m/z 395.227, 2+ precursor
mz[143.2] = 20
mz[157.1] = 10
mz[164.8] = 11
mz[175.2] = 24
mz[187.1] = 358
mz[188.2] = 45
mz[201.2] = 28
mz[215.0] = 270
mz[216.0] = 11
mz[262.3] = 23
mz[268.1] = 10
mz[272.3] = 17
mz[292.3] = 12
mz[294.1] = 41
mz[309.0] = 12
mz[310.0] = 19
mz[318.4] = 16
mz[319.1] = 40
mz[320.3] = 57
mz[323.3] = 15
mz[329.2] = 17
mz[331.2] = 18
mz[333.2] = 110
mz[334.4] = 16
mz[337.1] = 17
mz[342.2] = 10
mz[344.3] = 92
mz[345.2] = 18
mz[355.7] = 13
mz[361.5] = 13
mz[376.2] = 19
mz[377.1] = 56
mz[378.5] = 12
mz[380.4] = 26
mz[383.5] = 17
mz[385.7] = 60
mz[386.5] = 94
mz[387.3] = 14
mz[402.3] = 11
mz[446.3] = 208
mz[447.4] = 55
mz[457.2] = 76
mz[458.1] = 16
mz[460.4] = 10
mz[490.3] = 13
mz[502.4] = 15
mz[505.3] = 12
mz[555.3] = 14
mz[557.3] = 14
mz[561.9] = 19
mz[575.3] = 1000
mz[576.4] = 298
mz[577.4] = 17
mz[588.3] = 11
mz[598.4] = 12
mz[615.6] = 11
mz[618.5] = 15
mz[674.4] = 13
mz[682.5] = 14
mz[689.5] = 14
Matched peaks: y1 175.2, y2 262.3, y3 333.2, y4 446.3, y5 575.3, b2 215.0, b3 344.3, b4 457.2, a2 187.1, precursor-H2O++ 386.5, y4 13C 447.4, b4 13C 458.1, y5 13C 576.4
Candidate: TLELASR
Reliability: 0.98
Calculated monoisotopic mass: 788.4392 Da; Cleavages seen: 5 of 6; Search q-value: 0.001; Measured neutral mass: 788.439 Da; Order not fixed by the main ion series: T1-L2

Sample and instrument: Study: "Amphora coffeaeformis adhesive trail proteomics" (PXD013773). The material is from Amphora coffeiformis. Sample details: material: adhesive trail material. Digestion of the proteins employed trypsin. Low-resolution MS/MS; allow 0.5 m/z on fragment masses.